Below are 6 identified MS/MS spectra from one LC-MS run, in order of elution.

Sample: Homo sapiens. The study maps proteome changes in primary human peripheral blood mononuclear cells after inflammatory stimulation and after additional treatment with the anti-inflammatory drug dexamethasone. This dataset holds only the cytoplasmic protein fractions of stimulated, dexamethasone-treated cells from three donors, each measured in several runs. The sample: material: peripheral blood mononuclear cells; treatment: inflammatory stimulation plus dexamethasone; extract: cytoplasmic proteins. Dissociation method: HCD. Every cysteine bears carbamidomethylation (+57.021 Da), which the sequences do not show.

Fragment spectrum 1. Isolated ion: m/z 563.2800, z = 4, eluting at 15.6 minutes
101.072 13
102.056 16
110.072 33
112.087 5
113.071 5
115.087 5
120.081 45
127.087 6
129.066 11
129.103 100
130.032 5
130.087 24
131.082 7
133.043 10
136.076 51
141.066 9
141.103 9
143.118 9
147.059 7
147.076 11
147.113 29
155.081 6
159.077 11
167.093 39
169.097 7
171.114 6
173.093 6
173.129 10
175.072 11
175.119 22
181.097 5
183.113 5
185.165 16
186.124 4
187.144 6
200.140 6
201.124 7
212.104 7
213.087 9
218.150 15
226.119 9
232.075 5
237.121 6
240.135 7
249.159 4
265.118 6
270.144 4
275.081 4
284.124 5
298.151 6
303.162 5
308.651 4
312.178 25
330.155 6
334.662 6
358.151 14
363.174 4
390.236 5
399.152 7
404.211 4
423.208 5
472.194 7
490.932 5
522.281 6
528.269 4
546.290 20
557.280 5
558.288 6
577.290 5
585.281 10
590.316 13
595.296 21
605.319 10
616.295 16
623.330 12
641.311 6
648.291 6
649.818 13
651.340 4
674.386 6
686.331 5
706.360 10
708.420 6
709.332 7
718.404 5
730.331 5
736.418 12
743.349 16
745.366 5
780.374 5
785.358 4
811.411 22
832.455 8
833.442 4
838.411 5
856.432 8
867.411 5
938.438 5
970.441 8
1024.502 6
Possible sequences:
#1 SSLGTQTYICNVNHKPSNTK as its M+1 isotope: 90%
Explained intensity: 33%
Cleavages seen: 7 of 19
Assigned peaks: 101.072 immonium Q | 110.072 immonium H | 129.103 y1-H2O | 130.087 y1-NH3 | 133.043 immonium C(cam) | 136.076 immonium Y | 147.076 a2 | 147.113 y1 | 173.093 y3-NH3^2 | 175.072 b2 | 270.144 b3-H2O | 546.290 y5 | 641.311 y11-NH3^2 | 649.818 y11^2 | 674.386 y6 | 706.360 y12^2 | 838.411 y14^2

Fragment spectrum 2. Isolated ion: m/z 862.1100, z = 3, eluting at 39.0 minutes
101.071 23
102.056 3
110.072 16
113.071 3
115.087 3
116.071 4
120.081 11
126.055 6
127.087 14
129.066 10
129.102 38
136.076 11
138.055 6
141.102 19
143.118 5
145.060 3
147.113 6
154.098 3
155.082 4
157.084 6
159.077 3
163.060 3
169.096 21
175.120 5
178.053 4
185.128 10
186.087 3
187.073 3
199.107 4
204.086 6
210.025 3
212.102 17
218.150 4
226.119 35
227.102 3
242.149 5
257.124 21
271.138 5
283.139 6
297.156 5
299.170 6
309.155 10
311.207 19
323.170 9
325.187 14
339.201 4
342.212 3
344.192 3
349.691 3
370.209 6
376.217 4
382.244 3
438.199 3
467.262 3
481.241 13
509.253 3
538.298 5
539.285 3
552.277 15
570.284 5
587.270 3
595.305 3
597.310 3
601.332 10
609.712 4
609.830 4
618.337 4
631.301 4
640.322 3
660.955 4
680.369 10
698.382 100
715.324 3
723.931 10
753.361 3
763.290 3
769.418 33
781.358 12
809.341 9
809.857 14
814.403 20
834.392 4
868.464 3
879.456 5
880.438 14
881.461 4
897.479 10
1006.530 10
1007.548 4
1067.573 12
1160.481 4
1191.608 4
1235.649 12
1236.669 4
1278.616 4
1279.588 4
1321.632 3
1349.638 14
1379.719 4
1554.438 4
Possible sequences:
#1 AGQLQAATHQGSGAAPAGIQAPPQSAAK: 90%
Explained intensity: 51%
Cleavages seen: 13 of 27
Taxon: Homo sapiens
Assigned peaks: 101.071 a2 | 110.072 immonium H | 129.066 b2 | 129.102 y1-H2O | 147.113 y1 | 218.150 y2 | 226.119 int PAG | 242.149 int AGI | 257.124 b3 | 271.138 int QAA | 297.156 int QAP | 299.170 int GQL | 323.170 int PPQ | 339.201 int PAGI | 342.212 a4 | 349.691 y7^2 | 370.209 b4 | 376.217 y4 | 467.262 int PAGIQ | 481.241 b5-NH3 | 538.298 int PAGIQA | 552.277 b6-NH3 | 601.332 y6 | 609.830 y13-NH3^2 | 618.337 y13^2 | 631.301 b14-NH3^2 | 680.369 y7-H2O | 698.382 y7 | 769.418 y8 | 879.456 y9-H2O | 897.479 y9 | 1067.573 y11 | 1278.616 b14 | 1349.638 b15

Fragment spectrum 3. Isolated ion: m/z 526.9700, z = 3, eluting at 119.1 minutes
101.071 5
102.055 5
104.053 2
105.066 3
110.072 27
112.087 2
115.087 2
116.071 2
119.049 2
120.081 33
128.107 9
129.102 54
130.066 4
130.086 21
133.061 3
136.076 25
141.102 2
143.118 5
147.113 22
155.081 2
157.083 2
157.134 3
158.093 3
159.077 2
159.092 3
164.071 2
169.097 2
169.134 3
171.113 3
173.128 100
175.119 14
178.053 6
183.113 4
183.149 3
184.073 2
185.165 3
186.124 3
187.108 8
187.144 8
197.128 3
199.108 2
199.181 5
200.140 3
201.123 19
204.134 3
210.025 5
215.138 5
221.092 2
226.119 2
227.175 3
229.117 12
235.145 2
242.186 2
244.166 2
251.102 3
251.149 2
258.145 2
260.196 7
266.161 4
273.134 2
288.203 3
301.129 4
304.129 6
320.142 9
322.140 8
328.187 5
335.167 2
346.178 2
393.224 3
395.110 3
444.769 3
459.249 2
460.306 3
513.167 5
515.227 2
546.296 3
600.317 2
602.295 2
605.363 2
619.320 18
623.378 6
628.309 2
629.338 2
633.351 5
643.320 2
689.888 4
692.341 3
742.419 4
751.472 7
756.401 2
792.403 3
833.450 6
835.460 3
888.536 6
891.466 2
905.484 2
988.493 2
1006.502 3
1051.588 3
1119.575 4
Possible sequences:
#1 SIIDVYHKYSLIK: 99%
Explained intensity: 57%
Cleavages seen: 10 of 12
Taxon: Homo sapiens
Assigned peaks: 110.072 immonium H | 129.102 y1-H2O | 130.086 y1-NH3 | 136.076 immonium Y | 147.113 y1 | 173.128 a2 | 183.113 b2-H2O | 187.144 y3^2 | 199.181 int II-CO | 201.123 b2 | 227.175 int II | 229.117 int ID | 242.186 y2-H2O | 251.102 int YS | 260.196 y2 | 266.161 int HK | 273.134 int YH-CO | 301.129 int YH | 328.187 int IDV | 444.769 y7^2 | 460.306 y4 | 515.227 int DVYH | 605.363 y5-H2O | 623.378 y5 | 633.351 y10^2 | 689.888 y11^2 | 751.472 y6 | 888.536 y7 | 1051.588 y8 | 1119.575 b9

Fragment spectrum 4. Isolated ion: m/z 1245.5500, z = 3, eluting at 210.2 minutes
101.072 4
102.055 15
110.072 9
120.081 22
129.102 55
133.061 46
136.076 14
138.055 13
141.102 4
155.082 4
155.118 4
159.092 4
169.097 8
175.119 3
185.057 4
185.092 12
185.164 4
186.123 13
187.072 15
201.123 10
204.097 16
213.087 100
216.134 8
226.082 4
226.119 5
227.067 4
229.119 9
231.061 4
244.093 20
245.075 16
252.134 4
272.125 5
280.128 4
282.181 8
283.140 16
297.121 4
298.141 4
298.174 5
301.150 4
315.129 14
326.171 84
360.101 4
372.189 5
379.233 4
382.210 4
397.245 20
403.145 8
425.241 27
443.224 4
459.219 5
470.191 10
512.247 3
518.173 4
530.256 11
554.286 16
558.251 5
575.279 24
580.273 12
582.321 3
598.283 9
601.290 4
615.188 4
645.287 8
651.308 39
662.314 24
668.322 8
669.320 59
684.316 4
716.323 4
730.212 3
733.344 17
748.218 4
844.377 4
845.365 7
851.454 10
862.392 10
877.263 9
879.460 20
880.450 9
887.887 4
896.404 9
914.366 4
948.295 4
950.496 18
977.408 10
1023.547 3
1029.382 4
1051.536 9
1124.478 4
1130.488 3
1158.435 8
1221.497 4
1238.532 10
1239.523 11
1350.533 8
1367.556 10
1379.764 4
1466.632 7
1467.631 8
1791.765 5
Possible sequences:
#1 Q[+0.9840]SVDGKAPLATGEDDDDEVPDLVENFDEASKNEAN: 85%
Explained intensity: 53%
Cleavages seen: 12 of 34
Taxon: Homo sapiens
Assigned peaks: 102.055 a1 | 120.081 immonium F | 133.061 y1 | 187.072 y2-NH3 | 204.097 y2 | 272.125 int VDG | 282.181 int APL | 298.141 b3-H2O | 301.150 int DGK | 315.129 y3-H2O | 326.171 int EVP | 360.101 int EDD | 372.189 int KNE | 403.145 int TGED | 425.241 int VPDL | 443.224 int KNEA | 459.219 int SKNE | 470.191 b5-H2O | 558.251 y5-NH3 | 575.279 y5 | 598.283 b6-H2O | 645.287 y6-NH3 | 662.314 y6 | 668.322 int PDLVEN | 669.320 b7-H2O | 716.323 y7-NH3 | 733.344 y7 | 844.377 y8-H2O | 845.365 y8-NH3 | 862.392 y8 | 879.460 b9-H2O | 880.450 b9-NH3 | 887.887 y16-NH3^2 | 896.404 y16^2 | 914.366 b18-NH3^2 | 950.496 b10-H2O | 977.408 y9 | 1051.536 b11-H2O | 1124.478 y10 | 1221.497 y11-NH3 | 1238.532 y11 | 1239.523 precursor-H2O^3 | 1350.533 y12-NH3 | 1367.556 y12 | 1466.632 y13 | 1467.631 b15-H2O

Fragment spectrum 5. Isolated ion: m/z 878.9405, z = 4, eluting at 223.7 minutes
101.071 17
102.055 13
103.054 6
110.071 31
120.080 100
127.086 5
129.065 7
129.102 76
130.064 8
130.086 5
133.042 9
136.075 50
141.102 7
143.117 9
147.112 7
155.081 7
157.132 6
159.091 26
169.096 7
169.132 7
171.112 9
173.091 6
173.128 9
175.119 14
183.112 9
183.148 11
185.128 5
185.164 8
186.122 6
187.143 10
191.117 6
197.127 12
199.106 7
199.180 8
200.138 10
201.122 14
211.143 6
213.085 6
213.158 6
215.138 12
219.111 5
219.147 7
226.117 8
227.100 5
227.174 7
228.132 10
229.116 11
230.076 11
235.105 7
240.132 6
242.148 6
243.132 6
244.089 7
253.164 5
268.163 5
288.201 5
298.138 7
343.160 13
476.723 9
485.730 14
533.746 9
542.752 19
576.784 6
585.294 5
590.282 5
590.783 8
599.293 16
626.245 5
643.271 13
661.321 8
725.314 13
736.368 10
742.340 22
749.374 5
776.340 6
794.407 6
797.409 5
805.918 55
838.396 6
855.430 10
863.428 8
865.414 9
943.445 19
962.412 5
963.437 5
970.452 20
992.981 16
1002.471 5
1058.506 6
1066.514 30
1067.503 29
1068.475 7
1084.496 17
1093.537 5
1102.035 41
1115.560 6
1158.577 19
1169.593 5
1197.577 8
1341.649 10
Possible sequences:
#1 QNRDEVLDNLLAFVCDIRPEIHENYRING: 99%
Explained intensity: 66%
Cleavages seen: 18 of 28
Taxon: Homo sapiens
Assigned peaks: 101.071 a1 | 102.055 immonium E | 110.071 immonium H | 120.080 immonium F | 133.042 immonium C(cam) | 136.075 immonium Y | 157.132 int LA-CO | 185.128 int LA | 185.164 int VL-CO | 191.117 int AF-CO | 199.106 int PE-CO | 199.180 int LL-CO | 200.138 int NL-CO | 201.122 int EV-CO | 213.158 int VL | 215.138 int EI-CO | 219.111 int AF | 227.100 int PE | 227.174 int LL | 228.132 int NL | 229.116 int EV | 230.076 int DN | 243.132 int EI | 244.089 int EN | 343.160 int LDN | 476.723 b8-H2O^2 | 485.730 b8^2 | 533.746 b9-H2O^2 | 542.752 b9^2 | 590.282 b10-H2O^2 | 590.783 b10-NH3^2 | 599.293 b10^2 | 626.245 b5-NH3 | 643.271 b5 | 725.314 b6-NH3 | 736.368 y6 | 742.340 b6 | 749.374 y12^2 | 797.409 y13-NH3^2 | 805.918 y13^2 | 838.396 b7-NH3 | 855.430 b7 | 863.428 y14^2 | 865.414 y7 | 943.445 y15^2 | 970.452 b8 | 992.981 y16^2 | 1002.471 y8 | 1066.514 y17^2 | 1084.496 b9 | 1102.035 y18^2 | 1115.560 y9 | 1158.577 y19^2 | 1197.577 b10 | 1341.649 y11

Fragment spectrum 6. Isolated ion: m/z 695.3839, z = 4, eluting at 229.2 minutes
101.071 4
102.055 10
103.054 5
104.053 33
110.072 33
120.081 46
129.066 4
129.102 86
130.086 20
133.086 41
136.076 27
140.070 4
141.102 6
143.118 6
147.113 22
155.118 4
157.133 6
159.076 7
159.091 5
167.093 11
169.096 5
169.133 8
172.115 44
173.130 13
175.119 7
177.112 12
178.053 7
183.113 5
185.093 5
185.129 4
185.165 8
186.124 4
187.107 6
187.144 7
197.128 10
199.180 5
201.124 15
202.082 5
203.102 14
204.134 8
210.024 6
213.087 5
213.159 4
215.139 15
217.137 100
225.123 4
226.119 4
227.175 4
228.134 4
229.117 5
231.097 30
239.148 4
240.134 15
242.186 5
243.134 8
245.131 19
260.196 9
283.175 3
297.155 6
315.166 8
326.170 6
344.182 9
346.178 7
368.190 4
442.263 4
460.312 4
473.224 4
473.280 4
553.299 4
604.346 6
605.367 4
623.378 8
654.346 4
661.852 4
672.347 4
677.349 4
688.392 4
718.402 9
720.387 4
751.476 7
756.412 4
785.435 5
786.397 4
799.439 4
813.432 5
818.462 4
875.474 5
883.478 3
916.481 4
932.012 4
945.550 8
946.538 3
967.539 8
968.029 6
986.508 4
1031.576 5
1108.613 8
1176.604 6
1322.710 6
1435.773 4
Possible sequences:
#1 MLTELEKALNSIIDVYHKYSLIKG: 99%
Explained intensity: 35%
Cleavages seen: 13 of 23
Taxon: Homo sapiens
Assigned peaks: 102.055 immonium E | 104.053 immonium M | 110.072 immonium H | 136.076 immonium Y | 186.124 y2-H2O | 187.107 y2-NH3 | 204.134 y2 | 217.137 a2 | 245.131 b2 | 297.155 int LNS-H2O | 315.166 int LNS | 326.170 int LTE-H2O | 344.182 int LTE | 346.178 b3 | 442.263 int LEKA | 473.224 int TELE | 473.280 y8^2 | 604.346 y10^2 | 661.852 y11^2 | 718.402 y12^2 | 720.387 b13-NH3^2 | 818.462 y14^2 | 875.474 y15^2 | 916.481 b8 | 932.012 y16^2 | 945.550 y8 | 967.539 y17^2 | 1031.576 y18^2 | 1108.613 y9 | 1322.710 y11 | 1435.773 y12